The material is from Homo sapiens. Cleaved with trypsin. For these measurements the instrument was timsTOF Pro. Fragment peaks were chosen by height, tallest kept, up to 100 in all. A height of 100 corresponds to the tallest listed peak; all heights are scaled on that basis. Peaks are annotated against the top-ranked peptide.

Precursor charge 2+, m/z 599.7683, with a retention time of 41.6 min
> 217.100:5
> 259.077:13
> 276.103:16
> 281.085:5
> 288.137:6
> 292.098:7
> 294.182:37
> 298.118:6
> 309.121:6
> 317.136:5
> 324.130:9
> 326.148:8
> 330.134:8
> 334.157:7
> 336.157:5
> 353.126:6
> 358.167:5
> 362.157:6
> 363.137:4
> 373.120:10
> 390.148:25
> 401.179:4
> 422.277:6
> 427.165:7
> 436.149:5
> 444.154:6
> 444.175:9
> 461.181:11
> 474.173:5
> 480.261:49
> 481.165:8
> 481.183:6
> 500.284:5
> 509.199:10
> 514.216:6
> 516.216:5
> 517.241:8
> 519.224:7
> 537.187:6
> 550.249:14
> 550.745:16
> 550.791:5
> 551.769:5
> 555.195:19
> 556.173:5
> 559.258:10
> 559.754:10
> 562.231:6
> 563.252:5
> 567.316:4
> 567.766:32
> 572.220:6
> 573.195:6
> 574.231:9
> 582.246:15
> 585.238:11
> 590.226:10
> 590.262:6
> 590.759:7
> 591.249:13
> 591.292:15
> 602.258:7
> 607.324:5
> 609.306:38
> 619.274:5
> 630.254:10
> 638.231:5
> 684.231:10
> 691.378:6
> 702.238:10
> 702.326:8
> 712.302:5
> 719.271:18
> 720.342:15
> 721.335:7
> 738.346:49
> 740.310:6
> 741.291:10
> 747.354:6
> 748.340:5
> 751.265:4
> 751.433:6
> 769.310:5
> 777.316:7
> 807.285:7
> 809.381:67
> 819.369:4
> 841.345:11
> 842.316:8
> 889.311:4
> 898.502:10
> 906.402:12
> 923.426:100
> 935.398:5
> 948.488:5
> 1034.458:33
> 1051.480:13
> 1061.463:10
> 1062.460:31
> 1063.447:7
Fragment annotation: {"y2 +FK": 294.18, "y3 +W": 480.26, "y4 +E": 609.31, "y5 +E": 738.35, "y6 +A": 809.38, "y7 +N": 923.43, "y8 +Q": 1051.48, "b2 +M[+15.9949]Q": 276.10, "b3 +N": 390.15, "b4 +A": 461.18, "b5 +E": 590.23, "b6 +E": 719.27, "y4-H2O": 591.29, "y5-H2O": 720.34, "y7-NH3": 906.40, "y8-NH3": 1034.46, "y8-H2O^2+": 517.24, "b2-NH3": 259.08, "b3-CH4SO": 326.15, "b3-NH3": 373.12, "b4-NH3": 444.15, "b5-H2O": 572.22, "b5-NH3": 573.20, "b6-NH3": 702.24, "b7-CH4SO": 841.35, "a5": 562.23, "parent-CH4SO^2+": 567.77, "parent-H2O^2+": 590.76, "parent-NH3^2+": 591.25, "int. WF": 334.16, "int. NAEE": 444.18}
Candidate: M[+15.9949]QNAEEWFK (very strong, 99%)
Modifications: oxidation on M1; Chemical formula: C53H75N13O17S; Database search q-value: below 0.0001; Taxon: Homo sapiens